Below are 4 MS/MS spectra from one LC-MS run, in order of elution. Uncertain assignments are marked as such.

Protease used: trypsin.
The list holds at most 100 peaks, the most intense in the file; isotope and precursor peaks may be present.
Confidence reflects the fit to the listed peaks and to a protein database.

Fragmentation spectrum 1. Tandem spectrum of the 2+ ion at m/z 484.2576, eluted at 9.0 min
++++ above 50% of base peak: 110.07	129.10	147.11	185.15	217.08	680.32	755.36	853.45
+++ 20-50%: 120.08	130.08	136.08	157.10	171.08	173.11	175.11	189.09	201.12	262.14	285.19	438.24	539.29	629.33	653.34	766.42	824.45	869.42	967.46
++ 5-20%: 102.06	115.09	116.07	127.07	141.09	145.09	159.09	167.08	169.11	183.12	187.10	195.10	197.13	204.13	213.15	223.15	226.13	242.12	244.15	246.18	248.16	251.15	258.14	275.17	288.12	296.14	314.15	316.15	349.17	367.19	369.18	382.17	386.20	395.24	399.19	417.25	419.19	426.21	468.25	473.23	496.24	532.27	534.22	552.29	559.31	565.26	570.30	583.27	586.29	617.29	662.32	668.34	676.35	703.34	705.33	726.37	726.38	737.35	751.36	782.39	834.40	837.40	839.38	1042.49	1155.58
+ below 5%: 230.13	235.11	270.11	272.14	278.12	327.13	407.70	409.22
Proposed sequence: LVSEGSFTK [likely, 80%]
Peak labels:
imm. E	102.06
imm. F	120.08
y_1	147.11
y_2	248.16
y_7-H2O(2+)	369.18
y_3	395.24
b_5-H2O	468.25
y_5	539.29
y_6	668.34
y_7-H2O	737.35
y_7	755.36
y_8-NH3	837.40

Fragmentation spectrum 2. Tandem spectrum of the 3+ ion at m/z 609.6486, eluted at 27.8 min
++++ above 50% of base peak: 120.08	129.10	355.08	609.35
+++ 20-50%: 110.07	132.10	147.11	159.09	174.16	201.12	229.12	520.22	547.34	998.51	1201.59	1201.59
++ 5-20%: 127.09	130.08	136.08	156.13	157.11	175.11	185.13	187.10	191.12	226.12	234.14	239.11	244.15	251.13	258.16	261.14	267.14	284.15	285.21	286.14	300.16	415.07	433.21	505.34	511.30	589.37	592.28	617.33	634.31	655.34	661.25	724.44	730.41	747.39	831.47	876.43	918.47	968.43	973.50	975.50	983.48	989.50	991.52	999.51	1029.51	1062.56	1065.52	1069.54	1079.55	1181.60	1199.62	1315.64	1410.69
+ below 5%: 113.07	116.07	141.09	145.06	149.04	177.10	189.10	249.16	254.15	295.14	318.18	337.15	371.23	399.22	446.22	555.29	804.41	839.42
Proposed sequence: LDAVLNPDAHEYAAISK [very likely, 85%]
Calculated mass: 1825.9210 Da; Intensity explained: 20%; Residues the ladder does not order: L1-D2, P7-D8, H10-I15, S16-K17
Peak labels:
imm. H	110.07
imm. Y	136.08
a_2	201.12
b_2	229.12
y_2	234.14
int(DAV)	286.14
b_3	300.16
y_6-NH3(2+)	318.18
a_4	371.23
b_4	399.22
y_11-H2O(2+)	592.28
y_8	918.47
y_9	989.50
b_10-NH3	1029.51
y_11	1201.59
y_12	1315.64
y_13-H2O	1410.69

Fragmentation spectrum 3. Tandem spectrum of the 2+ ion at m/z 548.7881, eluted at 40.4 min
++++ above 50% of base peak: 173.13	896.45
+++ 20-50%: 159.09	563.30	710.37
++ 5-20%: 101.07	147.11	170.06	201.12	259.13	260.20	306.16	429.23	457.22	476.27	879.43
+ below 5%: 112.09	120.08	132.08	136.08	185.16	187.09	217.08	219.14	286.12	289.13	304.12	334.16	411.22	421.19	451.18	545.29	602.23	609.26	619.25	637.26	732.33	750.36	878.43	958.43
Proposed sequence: TVWFSSELK [near certain, 98%]
Calculated mass: 1095.5601 Da; Intensity explained: 80%; Residues the ladder does not order: T1-V2, S6-E7
Peak labels:
imm. F	120.08
y_1	147.11
imm. W	159.09
a_2	173.13
b_2	201.12
int(SE)	217.08
y_2	260.20
int(SSE)	304.12
int(WF-CO)	306.16
int(WF)	334.16
int(WFS)	421.19
int(FSSE)	451.18
y_4	476.27
y_5	563.30
y_6	710.37
y_7-NH3	879.43
y_7	896.45

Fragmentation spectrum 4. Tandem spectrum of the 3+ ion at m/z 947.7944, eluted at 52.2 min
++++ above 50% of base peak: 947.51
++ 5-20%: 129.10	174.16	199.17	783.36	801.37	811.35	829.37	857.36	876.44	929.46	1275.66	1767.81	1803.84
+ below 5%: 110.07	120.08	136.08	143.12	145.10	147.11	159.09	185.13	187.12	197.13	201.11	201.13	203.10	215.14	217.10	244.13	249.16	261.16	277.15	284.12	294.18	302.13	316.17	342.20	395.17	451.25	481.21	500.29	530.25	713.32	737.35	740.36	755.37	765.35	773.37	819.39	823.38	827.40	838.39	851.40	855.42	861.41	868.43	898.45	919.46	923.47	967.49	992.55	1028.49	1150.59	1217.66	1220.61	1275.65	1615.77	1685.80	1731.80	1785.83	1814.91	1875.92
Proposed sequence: no confident match